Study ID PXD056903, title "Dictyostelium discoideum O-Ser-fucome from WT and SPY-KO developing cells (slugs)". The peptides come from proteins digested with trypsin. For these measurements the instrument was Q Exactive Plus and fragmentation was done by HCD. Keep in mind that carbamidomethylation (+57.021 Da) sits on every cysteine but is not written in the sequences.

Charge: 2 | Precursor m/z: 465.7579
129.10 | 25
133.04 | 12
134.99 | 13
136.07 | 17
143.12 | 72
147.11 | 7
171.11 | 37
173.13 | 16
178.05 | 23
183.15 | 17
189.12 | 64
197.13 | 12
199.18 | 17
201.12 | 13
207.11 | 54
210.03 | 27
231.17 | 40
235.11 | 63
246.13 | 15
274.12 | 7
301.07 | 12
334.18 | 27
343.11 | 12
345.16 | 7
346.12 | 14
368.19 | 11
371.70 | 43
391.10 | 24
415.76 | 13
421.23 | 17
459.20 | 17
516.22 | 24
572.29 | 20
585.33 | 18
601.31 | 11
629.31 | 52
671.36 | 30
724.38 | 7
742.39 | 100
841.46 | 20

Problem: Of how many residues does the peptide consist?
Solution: 10 residues.

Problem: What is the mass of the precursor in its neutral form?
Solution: Neutral mass: 929.501 Da; formula: (m/z − 1.00728) × 2.

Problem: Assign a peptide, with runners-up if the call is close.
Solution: AVGGACILVA
Probability correct: 99%

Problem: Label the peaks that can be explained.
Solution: y2 189.12, b2 171.11, b6 516.22, b7 629.31, b8 742.39, b9 841.46, b8-H2O 724.38, a2 143.12, a7 601.31, internal ACI 345.16, internal GGAC 346.12, imm. C(cam) 133.04

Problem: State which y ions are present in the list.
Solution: y2.

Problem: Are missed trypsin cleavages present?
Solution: None present.

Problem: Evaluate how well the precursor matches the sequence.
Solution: The expected m/z is 465.7575, making the error +0.9 ppm.